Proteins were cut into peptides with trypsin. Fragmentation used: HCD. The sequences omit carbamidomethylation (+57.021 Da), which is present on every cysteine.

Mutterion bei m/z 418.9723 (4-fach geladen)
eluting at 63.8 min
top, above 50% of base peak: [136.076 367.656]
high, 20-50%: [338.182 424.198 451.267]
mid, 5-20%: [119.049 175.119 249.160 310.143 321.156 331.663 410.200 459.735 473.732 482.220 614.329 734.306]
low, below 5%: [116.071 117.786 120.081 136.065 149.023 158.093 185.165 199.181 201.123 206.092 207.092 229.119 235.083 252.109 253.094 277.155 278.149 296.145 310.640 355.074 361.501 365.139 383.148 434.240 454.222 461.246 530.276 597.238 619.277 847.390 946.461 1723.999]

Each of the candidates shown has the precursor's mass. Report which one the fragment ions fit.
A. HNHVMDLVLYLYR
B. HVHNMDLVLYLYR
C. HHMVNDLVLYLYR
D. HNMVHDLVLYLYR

D fits best. Match counts for b and y ions: 14 for A, 13 for B, 13 for C and 16 for D.

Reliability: 99%
Assignments:
  175.119 y1 +R
  338.182 y2 +Y
  451.267 y3 +L
  614.329 y4 +Y
  252.109 b2 +HN
  383.148 b3 +M
  482.220 b4 +V
  619.277 b5 +H
  310.143 b5(2+)
  734.306 b6 +D
  367.656 b6(2+)
  847.390 b7 +L
  424.198 b7(2+)
  946.461 b8 +V
  473.732 b8(2+)
  530.276 b9(2+) +L
  158.093 y1-17
  321.156 y2-17
  434.240 y3-17
  235.083 b2-17
  365.139 b3-18
  454.222 a4
  201.123 int DL-28
  229.119 int DL
  249.160 int LY-28
  253.094 int HD
  277.155 int LY
  136.076 imm(Y)